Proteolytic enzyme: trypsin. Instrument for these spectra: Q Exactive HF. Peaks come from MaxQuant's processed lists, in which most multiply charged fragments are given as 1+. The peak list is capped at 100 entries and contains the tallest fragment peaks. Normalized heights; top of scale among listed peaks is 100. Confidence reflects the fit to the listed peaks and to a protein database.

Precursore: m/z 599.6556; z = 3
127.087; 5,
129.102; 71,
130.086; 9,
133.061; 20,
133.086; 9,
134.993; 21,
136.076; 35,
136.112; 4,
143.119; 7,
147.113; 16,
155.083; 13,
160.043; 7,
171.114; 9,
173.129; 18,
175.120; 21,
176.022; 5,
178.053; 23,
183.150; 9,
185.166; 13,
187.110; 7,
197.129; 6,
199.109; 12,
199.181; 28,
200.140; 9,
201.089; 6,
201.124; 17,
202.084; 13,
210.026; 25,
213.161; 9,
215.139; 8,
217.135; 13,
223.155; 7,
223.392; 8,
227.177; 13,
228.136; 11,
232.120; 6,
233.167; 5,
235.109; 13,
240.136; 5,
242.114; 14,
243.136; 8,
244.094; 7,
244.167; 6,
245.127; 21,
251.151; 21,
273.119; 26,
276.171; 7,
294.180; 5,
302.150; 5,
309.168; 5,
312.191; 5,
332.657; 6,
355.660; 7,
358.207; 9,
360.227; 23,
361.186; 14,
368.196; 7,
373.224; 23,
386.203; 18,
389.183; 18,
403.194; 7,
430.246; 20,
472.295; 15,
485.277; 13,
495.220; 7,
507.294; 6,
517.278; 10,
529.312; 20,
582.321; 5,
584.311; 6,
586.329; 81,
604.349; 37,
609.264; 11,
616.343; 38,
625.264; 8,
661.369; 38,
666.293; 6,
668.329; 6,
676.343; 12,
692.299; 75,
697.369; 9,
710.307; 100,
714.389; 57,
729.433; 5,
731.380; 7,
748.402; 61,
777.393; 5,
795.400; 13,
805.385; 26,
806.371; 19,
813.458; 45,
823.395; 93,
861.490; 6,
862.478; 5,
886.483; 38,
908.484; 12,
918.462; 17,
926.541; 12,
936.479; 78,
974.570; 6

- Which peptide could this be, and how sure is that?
  1. HLEDNTLLISGPFKVN 0.99

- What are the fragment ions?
  133.061,y1
360.227,y3
507.294,y4
604.349,y5
661.369,y6
748.402,y7
861.490,y8
974.570,y9
251.151,b2
495.220,b4
609.264,b5
710.307,b6
355.660,b6++
823.395,b7
936.479,b8
731.380,y7-NH3
692.299,b6-H2O
805.385,b7-H2O
806.371,b7-NH3
403.194,b7-H2O++
918.462,b8-H2O
223.155,a2
795.400,a7
908.484,a8
127.087,int GP-CO
155.083,int GP
173.129,int IS-CO
197.129,int TL-H2O
199.181,int LL-CO
201.124,int IS
215.139,int TL
217.135,int PF-CO
227.177,int LL
242.114,int SGP
243.136,int LE
245.127,int PF
276.171,int FK
302.150,int GPF
373.224,int PFK
389.183,int SGPF
430.246,int GPFK
472.295,int PFKV

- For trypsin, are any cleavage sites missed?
  1 (after K14).